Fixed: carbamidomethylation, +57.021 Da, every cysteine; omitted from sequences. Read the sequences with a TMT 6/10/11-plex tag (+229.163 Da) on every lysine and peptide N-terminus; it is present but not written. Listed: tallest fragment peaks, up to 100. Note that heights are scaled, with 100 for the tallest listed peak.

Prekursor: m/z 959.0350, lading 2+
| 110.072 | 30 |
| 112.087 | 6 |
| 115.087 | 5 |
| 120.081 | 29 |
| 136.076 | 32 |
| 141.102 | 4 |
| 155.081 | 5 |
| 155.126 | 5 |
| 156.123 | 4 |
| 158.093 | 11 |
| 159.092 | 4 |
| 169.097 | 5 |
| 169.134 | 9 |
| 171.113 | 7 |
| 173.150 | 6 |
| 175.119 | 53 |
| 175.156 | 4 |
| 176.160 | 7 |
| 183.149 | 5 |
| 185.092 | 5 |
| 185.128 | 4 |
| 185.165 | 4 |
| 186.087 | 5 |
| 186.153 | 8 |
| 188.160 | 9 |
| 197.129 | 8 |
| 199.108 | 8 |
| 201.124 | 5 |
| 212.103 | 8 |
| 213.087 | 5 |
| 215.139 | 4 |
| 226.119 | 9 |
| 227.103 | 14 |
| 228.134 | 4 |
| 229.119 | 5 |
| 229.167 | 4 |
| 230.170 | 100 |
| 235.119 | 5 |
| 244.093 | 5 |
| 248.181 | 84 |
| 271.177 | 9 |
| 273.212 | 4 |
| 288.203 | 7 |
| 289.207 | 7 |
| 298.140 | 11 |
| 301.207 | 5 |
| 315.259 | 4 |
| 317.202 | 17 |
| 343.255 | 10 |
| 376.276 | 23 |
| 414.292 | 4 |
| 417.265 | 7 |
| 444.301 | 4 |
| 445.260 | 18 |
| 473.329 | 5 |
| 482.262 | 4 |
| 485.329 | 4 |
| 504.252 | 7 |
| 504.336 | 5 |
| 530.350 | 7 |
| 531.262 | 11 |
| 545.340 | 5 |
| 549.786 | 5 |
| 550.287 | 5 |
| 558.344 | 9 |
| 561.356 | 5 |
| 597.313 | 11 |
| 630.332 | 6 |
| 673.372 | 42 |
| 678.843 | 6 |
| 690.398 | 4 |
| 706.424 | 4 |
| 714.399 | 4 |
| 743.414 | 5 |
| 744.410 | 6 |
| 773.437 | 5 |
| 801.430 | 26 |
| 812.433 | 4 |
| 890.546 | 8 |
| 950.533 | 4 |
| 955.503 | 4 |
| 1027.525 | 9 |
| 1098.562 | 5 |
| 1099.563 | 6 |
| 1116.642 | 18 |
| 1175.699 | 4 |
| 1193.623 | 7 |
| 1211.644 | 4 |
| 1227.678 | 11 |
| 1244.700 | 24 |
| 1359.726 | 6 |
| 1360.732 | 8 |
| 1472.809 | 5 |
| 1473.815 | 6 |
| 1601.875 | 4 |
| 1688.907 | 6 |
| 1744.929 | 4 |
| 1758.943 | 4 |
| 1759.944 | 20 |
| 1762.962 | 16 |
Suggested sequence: SQLDQPEALAFTVLR
ID confidence: 99%
PTMs: only the fixed ones
Formula: C83[13C]4H142N21[15N]O26
Error: -0.8 ppm
Share of listed intensity explained: 46%
Cleavages seen: 10 of 14
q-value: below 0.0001
Protein match: TPR repeat-containing protein Synpcc7942_0270 (Synpcc7942_0270, P42460)
Residues: 103-117
Protein's organism: Synechococcus elongatus
Neutral mass: 1916.055 Da
Fragment matches:
tag ion 230.170
y1 175.119
b4 673.372
imm(F) 120.081
b5 801.430
y11 1244.700
b2 445.260
y10 1116.642
b1 317.202
y1-NH3 158.093
y11-NH3 1227.678
int. PEA 298.140
b7 1027.525
b3 558.344
y2-NH3 271.177
y8 890.546
y12 13C 1360.732
a1 289.207
a2 417.265
y2 288.203
a3 530.350
y13 13C 1473.815
y12 1359.726
imm(R-NH3) 112.087
b8 13C 1099.563
b8 1098.562
y13 1472.809
a5 773.437
int. PEALA 482.262
b9 1211.644
y6 706.424

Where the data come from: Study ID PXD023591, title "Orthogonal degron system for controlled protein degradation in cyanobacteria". Material from Synechococcus elongatus PCC 7942 = FACHB-805 was analysed. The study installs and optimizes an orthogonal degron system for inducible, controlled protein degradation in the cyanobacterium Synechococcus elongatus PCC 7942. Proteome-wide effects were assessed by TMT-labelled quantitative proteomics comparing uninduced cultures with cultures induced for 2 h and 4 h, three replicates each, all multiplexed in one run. Digestion enzyme: trypsin.